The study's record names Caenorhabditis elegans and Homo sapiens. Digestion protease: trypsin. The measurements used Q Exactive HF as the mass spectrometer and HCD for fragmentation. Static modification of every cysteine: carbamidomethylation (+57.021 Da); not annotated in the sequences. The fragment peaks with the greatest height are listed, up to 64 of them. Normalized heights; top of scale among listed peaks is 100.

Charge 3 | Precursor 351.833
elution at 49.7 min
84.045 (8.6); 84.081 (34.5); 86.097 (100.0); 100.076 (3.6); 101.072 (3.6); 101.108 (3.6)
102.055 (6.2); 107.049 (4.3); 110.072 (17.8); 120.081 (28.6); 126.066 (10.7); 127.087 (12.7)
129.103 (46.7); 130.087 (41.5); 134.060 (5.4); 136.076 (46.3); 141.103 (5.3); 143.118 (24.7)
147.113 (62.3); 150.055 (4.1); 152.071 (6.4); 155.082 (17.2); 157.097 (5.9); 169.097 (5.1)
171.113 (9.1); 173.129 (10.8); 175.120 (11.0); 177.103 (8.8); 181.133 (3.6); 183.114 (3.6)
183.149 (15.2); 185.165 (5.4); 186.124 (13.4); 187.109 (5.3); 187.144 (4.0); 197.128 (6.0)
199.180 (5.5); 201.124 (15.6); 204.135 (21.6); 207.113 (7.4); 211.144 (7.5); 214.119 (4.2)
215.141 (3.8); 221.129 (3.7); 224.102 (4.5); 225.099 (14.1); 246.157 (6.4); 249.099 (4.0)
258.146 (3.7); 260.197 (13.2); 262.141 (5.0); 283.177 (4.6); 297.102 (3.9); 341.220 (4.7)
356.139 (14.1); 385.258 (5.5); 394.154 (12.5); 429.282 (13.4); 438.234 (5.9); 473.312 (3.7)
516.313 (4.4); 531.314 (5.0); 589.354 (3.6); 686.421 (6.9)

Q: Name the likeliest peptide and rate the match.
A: SHMPYSFGK (0.98)

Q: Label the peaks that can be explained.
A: 147.113 (y1) | 204.135 (y2) | 438.234 (y4) | 225.099 (b2) | 356.139 (b3) | 129.103 (y1-H2O) | 130.087 (y1-NH3) | 186.124 (y2-H2O) | 187.109 (y2-NH3) | 84.081 (imm. K-NH3) | 101.108 (imm. K) | 110.072 (imm. H) | 120.081 (imm. F) | 136.076 (imm. Y)

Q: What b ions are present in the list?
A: b2 and b3.

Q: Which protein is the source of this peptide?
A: Probable N-acetylgalactosaminyltransferase 7 (gly-7, O61397, Caenorhabditis elegans), residues 391 to 399.

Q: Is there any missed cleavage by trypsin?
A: Zero missed sites.

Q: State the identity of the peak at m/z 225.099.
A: The ion at m/z 225.099 is b2, corresponding to the first 2 residues (SH), charge 1+.